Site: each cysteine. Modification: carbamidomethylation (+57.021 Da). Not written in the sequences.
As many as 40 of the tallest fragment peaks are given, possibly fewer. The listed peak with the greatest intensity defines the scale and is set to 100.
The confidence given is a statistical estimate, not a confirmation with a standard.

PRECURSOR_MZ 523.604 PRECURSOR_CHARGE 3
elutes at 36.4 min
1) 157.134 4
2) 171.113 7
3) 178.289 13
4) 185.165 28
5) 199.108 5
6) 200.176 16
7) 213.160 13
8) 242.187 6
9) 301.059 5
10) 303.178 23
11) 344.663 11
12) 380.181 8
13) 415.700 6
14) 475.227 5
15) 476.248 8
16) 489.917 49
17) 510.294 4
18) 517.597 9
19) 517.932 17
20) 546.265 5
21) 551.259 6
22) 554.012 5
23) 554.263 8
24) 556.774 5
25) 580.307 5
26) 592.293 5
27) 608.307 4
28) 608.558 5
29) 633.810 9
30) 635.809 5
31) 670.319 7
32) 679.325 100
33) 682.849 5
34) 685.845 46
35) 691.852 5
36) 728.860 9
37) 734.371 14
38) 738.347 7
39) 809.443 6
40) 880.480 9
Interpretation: TPGIRPQGSEAGDQR
Confidence in the match: 60%
Competing matches: something unlisted - 40%
Observed mass: 1567.790 Da
Interpreted peaks:
1) 157.134 4 ?
2) 171.113 7 a2+
3) 178.289 13 ?
4) 185.165 28 ?
5) 199.108 5 b2+
6) 200.176 16 ?
7) 213.160 13 ?
8) 242.187 6 ?
9) 301.059 5 ?
10) 303.178 23 y2+
11) 344.663 11 ?
12) 380.181 8 ?
13) 415.700 6 ?
14) 475.227 5 y4+
15) 476.248 8 ?
16) 489.917 49 y14+++
17) 510.294 4 ?
18) 517.597 9 prec-H2O+++
19) 517.932 17 ?
20) 546.265 5 y5+
21) 551.259 6 ?
22) 554.012 5 ?
23) 554.263 8 ?
24) 556.774 5 ?
25) 580.307 5 ?
26) 592.293 5 ?
27) 608.307 4 ?
28) 608.558 5 ?
29) 633.810 9 b13++
30) 635.809 5 ?
31) 670.319 7 ?
32) 679.325 100 ?
33) 682.849 5 ?
34) 685.845 46 y13++
35) 691.852 5 ?
36) 728.860 9 ?
37) 734.371 14 y14++
38) 738.347 7 ?
39) 809.443 6 ?
40) 880.480 9 ?

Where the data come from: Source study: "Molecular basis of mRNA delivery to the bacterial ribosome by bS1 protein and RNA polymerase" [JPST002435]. Organism: Escherichia coli. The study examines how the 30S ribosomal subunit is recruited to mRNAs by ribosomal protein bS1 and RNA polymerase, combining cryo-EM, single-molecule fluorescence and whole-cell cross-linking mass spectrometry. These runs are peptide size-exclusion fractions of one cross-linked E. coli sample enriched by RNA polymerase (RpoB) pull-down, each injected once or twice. Recorded for this sample: fraction: peptide SEC fraction 10. Cleavage enzyme: trypsin. Fragmentation by HCD; spectra measured on Orbitrap Fusion Lumos.